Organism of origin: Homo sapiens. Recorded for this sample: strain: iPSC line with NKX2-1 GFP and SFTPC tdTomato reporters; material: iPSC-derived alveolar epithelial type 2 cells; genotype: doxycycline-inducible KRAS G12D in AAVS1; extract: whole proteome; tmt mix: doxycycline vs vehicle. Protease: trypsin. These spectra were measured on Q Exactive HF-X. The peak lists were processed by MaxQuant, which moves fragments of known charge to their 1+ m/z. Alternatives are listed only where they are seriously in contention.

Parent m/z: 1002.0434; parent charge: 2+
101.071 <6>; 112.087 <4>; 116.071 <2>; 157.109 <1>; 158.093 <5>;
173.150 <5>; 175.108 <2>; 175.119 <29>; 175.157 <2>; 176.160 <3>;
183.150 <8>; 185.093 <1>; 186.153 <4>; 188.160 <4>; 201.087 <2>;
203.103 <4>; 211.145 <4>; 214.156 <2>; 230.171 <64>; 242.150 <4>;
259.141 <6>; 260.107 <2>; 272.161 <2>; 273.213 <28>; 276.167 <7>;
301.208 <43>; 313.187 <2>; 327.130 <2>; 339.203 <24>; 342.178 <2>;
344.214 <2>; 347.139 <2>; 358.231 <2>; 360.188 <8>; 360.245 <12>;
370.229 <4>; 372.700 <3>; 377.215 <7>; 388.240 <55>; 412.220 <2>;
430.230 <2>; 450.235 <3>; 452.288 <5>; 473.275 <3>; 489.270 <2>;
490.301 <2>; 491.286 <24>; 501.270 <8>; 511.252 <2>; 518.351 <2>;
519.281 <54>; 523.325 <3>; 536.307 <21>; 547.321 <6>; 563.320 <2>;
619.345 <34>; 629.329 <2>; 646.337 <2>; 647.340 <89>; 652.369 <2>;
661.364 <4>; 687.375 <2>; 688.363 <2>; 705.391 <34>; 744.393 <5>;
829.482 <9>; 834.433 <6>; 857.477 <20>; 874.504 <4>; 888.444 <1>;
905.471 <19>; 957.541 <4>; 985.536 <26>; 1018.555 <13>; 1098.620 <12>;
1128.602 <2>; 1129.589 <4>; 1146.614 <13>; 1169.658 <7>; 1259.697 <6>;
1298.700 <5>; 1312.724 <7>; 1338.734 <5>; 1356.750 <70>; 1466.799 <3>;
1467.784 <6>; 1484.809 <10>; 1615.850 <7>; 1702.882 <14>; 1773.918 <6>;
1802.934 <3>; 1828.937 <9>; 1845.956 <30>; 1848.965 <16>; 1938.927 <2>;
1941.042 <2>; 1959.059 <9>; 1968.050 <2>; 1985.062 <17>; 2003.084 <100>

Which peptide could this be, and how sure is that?
(tmt)-ASMQPIQIAEGTGITTR (0.99)

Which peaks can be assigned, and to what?
101.07 is imm. Q, 112.09 is imm. R-NH3, 157.11 is y1-H2O, 158.09 is y1-NH3, 175.11 is internal-TT-CO, 175.12 is y1, 183.15 is internal-PI-CO, 185.09 is internal-TT-H2O, 201.09 is internal-AE, 203.10 is internal-TT, 211.15 is internal-PI, 214.16 is internal-IQ-CO, 230.17 is cleaved tag, 242.15 is internal-IQ, 259.14 is y2-NH3, 260.11 is internal-MQ, 272.16 is internal-TGI, 273.21 is a1, 276.17 is y2, 301.21 is b1, 313.19 is internal-QIA, 339.20 is internal-QPI, 347.14 is internal-SMQ, 360.19 is y3-NH3, 360.25 is a2, 370.23 is b2-H2O, 377.22 is y3, 388.24 is b2, 452.29 is internal-PIQI, 473.28 is y4-NH3, 490.30 is y4, 491.29 is a3, 501.27 is b3-H2O, 519.28 is b3, 523.33 is internal-PIQIA, 547.32 is y5, 619.35 is a4, 629.33 is b4-H2O, 647.34 is b4, 652.37 is internal-PIQIAE, 687.38 is y7-H2O, 688.36 is y7-NH3, 705.39 is y7, 744.39 is b5, 829.48 is a6, 834.43 is y8, 857.48 is b6, 888.44 is y9-NH3, 905.47 is y9, 957.54 is a7, 985.54 is b7, 1018.56 is y10, 1098.62 is b8, 1128.60 is y11-H2O, 1129.59 is y11-NH3, 1146.61 is y11, 1169.66 is b9, 1259.70 is y12, 1298.70 is b10, 1338.73 is y13-H2O, 1356.75 is y13, 1466.80 is y14-H2O, 1467.78 is y14-NH3, 1484.81 is y14, 1615.85 is y15, 1702.88 is y16, 2003.08 is precursor

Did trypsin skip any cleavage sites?
No site was missed.

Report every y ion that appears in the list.
y1, y2, y3, y4, y5, y7, y8, y9, y10, y11, y12, y13, y14, y15 and y16.

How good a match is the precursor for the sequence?
A theoretical m/z of 1002.0433 puts the error at +0.1 ppm.